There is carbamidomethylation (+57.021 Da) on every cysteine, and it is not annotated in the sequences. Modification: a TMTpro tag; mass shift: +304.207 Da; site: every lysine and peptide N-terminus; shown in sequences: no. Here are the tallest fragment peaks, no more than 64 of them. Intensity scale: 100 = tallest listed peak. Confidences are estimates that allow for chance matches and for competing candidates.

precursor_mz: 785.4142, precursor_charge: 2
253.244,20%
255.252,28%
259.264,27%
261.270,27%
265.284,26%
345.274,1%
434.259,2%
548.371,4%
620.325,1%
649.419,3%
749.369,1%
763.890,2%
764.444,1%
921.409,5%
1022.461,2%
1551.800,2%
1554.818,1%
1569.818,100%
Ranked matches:
1. EGEEGDTPK (90%)
Theoretical neutral mass: 1568.8179 Da
Mass error: -2.6 ppm
Explained intensity: 47%
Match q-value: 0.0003
Observed mass: 1568.814 Da
What each peak is:
253.244,20% = n/a
255.252,28% = n/a
259.264,27% = n/a
261.270,27% = n/a
265.284,26% = n/a
345.274,1% = n/a
434.259,2% = b1
548.371,4% = y2
620.325,1% = b3
649.419,3% = y3
749.369,1% = b4
763.890,2% = n/a
764.444,1% = y4
921.409,5% = b6
1022.461,2% = b7
1551.800,2% = n/a
1554.818,1% = n/a
1569.818,100% = parent

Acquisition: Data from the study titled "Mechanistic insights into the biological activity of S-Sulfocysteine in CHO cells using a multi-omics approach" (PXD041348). Species: Cricetulus griseus. Recorded for this sample: run type: fraction series; strain: CHO-K1 GS; material: cells; extract: tryptic peptides, high pH reversed-phase fraction; fraction: fraction 1. Proteolysis was carried out with trypsin. The mass spectrometer used for acquisition was timsTOF Pro.